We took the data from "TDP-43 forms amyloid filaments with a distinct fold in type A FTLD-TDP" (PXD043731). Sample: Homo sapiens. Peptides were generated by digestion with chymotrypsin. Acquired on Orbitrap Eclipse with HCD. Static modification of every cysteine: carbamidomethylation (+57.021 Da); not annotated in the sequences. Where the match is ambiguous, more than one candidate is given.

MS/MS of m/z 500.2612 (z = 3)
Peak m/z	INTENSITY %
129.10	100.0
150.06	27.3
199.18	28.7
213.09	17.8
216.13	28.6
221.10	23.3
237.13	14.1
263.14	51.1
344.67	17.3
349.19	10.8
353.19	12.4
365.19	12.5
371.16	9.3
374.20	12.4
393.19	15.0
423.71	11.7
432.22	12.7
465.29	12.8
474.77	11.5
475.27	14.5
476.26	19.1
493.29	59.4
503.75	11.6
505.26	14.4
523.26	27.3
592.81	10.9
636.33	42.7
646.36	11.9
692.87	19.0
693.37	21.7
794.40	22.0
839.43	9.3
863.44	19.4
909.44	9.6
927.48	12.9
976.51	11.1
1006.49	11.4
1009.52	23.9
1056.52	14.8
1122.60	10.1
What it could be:
1. KQVHPDTGISSKAM (0.99)
Modified residues: none; Elemental formula: C63H107N19O21S; Calculated mass: 1497.7610 Da; Precursor mass error: +0.5 ppm; Explained intensity: 60%; Backbone bonds with an ion: 9 of 13; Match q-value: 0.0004; Stretches of unproven order: K1-H4
Ions assigned: 150.06 y1; 213.09 internal PD; 216.13 internal SK; 221.10 y2; 237.13 internal VH; 344.67 b6-NH3 2+; 349.19 y3; 353.19 b6 2+; 365.19 internal QVH; 371.16 internal PDTG; 374.20 internal SSKA; 423.71 b8-NH3 2+; 432.22 b8 2+; 465.29 a4; 475.27 b4-H2O; 476.26 b4-NH3; 493.29 b4; 503.75 y10 2+; 523.26 y5; 636.33 y6; 693.37 y7; 794.40 y8; 863.44 b8; 909.44 y9; 976.51 b9; 1006.49 y10